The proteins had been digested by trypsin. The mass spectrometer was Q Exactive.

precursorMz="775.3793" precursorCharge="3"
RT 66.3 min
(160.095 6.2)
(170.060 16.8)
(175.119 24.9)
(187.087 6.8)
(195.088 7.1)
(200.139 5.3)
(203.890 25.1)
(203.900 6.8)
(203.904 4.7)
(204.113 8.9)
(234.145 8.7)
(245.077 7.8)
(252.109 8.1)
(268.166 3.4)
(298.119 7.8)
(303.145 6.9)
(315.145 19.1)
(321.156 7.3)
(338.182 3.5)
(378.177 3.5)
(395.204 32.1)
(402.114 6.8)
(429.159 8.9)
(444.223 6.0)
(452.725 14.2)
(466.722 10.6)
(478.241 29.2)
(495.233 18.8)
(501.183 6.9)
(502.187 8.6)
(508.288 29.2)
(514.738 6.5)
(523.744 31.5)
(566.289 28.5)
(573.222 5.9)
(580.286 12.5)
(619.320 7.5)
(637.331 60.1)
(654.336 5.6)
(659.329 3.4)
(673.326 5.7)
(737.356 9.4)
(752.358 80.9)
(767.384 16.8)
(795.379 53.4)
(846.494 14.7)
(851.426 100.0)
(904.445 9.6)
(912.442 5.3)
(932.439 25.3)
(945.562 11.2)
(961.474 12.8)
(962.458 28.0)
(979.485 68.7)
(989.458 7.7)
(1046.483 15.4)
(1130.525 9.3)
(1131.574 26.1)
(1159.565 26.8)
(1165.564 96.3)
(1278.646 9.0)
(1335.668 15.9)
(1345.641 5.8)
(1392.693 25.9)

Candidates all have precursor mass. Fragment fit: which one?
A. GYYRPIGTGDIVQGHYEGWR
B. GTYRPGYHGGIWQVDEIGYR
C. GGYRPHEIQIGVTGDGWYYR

Answer: B
Matched b and y ions per candidate: 1 for A, 25 for B and 4 for C.

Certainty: 0.99
Ions assigned:
  175.119 y1
  195.088 int HG
  245.077 int DE
  252.109 int HGG
  315.145 int WQ
  321.156 y2-NH3
  338.182 y2
  378.177 y3-NH3
  395.204 y3
  466.722 b8 2+
  478.241 b4
  495.233 b9 2+
  508.288 y4
  514.738 b10-H2O 2+
  523.744 b10 2+
  580.286 b11 2+
  619.320 y5-H2O
  637.331 y5
  659.329 y11-H2O 2+
  673.326 b12 2+
  737.356 b13 2+
  752.358 y6
  767.384 a7
  795.379 b7
  851.426 y7
  904.445 a8
  932.439 b8
  961.474 y8-H2O
  962.458 y8-NH3
  979.485 y8
  989.458 b9
  1046.483 b10
  1131.574 a11
  1159.565 b11
  1165.564 y9
  1278.646 y10
  1335.668 y11
  1345.641 b12
  1392.693 y12